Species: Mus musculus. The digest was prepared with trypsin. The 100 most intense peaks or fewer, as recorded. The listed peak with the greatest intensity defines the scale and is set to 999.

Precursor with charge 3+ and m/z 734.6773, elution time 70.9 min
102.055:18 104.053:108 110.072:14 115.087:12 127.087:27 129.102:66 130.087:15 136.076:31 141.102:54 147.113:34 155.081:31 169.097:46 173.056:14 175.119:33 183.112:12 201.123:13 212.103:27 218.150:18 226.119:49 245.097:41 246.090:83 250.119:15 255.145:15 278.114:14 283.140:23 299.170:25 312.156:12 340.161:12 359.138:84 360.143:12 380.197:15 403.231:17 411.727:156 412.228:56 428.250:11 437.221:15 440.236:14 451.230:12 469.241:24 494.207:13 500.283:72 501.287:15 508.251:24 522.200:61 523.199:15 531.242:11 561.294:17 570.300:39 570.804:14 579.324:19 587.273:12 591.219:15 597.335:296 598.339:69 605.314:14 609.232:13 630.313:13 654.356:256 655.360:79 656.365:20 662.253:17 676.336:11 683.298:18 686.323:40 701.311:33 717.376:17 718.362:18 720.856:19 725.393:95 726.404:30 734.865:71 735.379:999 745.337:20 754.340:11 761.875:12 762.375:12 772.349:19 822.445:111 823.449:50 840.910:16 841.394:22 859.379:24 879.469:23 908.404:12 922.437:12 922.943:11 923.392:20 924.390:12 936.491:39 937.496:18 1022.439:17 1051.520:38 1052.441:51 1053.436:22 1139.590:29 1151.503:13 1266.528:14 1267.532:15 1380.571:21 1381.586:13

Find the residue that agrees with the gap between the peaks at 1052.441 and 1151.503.
Observed 99.062, residue mass 99.068, matched to valine (V).

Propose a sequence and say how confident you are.
(ac)-AMNYSAKDEVDGGPAGPPGGAAK
Estimated confidence: secure, 99%
Other possibilities: n/a

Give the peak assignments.
597.34 y7, 654.36 y8, 411.73 y10++, 822.45 y10, 104.05 imm. M, 725.39 y9, 359.14 b3, 246.09 internal MN, 655.36 y8 isotope, 500.28 y6, 598.34 y7 isotope, 129.10 y1-H2O, 522.20 b4, 412.23 y10++ isotope, 141.10 internal PA-CO, 1052.44 b9, 823.45 y10 isotope, 226.12 internal GPA, 169.10 internal PA, 245.10 b2, 936.49 y12, 1051.52 y13, 147.11 y1, 136.08 imm. Y, 155.08 internal GP, 127.09 internal GP-CO, 212.10 internal GGP, 299.17 y7++, 283.14 internal GGPA, 879.47 y11, 1053.44 b9 isotope, 1380.57 b13, 923.39 b8, 656.37 y8 2nd isotope, 218.15 y2, 102.06 imm. E, 937.50 y12 isotope, 662.25 b6-H2O, 403.23 y5, 840.91 y19++, 1267.53 b11 isotope, 130.09 y1-NH3, 591.22 b5-H2O, 523.20 b4 isotope, 250.12 internal NY-CO, 501.29 y6 isotope, 440.24 y11++, 278.11 internal NY, 1266.53 b11, 173.06 internal DG, 201.12 y2-NH3, 609.23 b5, 1151.50 b10, 494.21 a4, 1381.59 b13 isotope, 451.23 internal PPGGAA, 360.14 b3 isotope, 761.88 y17++, 762.38 y17++ isotope, 924.39 b8 isotope, 922.44 y20++, 922.94 y20++ isotope

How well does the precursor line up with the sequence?
Against the calculated m/z of 734.6759, the error is +1.9 ppm.

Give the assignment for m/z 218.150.
That's y2 at m/z 218.150, in other words the last 2 residues (AK), charge 1+.

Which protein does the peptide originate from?
Cell cycle control protein 50A (Tmem30a, Q8VEK0), residues 2 to 24.

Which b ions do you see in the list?
b2, b3, b4, b5, b8, b9, b10, b11 and b13.